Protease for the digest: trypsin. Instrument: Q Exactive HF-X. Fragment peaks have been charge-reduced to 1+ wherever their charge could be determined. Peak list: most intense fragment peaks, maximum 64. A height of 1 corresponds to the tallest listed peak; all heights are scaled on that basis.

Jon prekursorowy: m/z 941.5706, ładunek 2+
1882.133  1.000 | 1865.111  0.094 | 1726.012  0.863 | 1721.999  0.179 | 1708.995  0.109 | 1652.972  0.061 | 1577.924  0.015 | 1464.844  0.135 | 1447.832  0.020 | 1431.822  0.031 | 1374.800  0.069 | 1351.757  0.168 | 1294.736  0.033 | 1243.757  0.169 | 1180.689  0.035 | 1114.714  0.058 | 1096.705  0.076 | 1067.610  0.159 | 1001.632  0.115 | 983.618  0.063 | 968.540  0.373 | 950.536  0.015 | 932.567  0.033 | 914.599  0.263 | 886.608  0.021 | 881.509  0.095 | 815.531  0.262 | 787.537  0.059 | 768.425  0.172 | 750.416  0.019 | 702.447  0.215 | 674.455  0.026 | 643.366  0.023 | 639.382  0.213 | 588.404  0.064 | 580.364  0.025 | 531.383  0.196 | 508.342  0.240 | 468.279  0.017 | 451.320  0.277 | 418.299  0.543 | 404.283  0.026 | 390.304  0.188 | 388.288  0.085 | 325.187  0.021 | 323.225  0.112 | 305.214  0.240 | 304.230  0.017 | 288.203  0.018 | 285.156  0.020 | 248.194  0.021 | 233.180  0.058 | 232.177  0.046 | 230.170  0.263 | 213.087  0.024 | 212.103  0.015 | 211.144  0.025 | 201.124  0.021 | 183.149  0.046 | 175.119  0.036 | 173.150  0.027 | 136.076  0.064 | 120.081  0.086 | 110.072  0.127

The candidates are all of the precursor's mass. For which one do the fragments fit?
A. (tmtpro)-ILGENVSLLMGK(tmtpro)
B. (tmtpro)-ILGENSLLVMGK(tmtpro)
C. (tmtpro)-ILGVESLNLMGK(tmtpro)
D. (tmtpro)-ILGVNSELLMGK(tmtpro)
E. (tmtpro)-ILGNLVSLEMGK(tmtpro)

(tmtpro)-ILGNLVSLEMGK(tmtpro), candidate E. Match counts for b and y ions: 12 for A, 12 for B, 12 for C, 12 for D and 22 for E.

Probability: 99%
What each peak is:
precursor: 1882.133
b1: 418.299
y6: 968.540
y1: 451.320
b6: 914.599
b5: 815.531
y2: 508.342
intact tag: 305.214
b4: 702.447
y3: 639.382
b2: 531.383
a1: 390.304
y4: 768.425
b9: 1243.757
y10: 1351.757
y7: 1067.610
y11: 1464.844
b7: 1001.632
y5: 881.509
b8-H2O: 1096.705
b10: 1374.800
b3: 588.404
b7-H2O: 983.618
a5: 787.537
b8: 1114.714
y8: 1180.689
y9: 1294.736
precursor-H2O++: 932.567
b11: 1431.822
a4: 674.455
a6: 886.608
int. SL: 201.124
int. LGN: 285.156
y4-H2O: 750.416
y6-H2O: 950.536